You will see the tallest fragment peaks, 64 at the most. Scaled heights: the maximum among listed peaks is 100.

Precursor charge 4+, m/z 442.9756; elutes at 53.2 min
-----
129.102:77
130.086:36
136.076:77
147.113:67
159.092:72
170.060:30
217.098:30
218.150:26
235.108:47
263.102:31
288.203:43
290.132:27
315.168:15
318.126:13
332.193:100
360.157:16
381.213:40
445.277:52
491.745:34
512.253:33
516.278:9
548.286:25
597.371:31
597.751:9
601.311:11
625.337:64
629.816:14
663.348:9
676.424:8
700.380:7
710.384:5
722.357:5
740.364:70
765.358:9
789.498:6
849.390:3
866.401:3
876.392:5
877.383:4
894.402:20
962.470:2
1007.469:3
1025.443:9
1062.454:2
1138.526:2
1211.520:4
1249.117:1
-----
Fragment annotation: y1-H2O = 129.102, y1-NH3 = 130.086, y1 = 147.113, immonium W = 159.092, a2 = 290.132, y3-NH3 = 315.168, b2 = 318.126, y3 = 332.193, y4 = 445.277, b10-NH3^2 = 597.751, b10 = 1211.520
Assignment: WMEANQHSLNILGQK
Posterior probability: 0.90
PTMs: none
Chemical formula: C77H121N23O23S
Calculated monoisotopic mass: 1767.8726 Da
Backbone bonds with an ion: 5 of 14
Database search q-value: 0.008
Observed mass: 1767.873 Da
Order not fixed by the main ion series: W1-M2, E3-N10, G13-Q14

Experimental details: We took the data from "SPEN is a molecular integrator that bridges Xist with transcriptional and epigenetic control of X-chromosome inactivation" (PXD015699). Sampled organism(s): Mus musculus. Enzymatic digestion was performed using trypsin. Fragmentation by HCD; spectra measured on Q Exactive HF-X.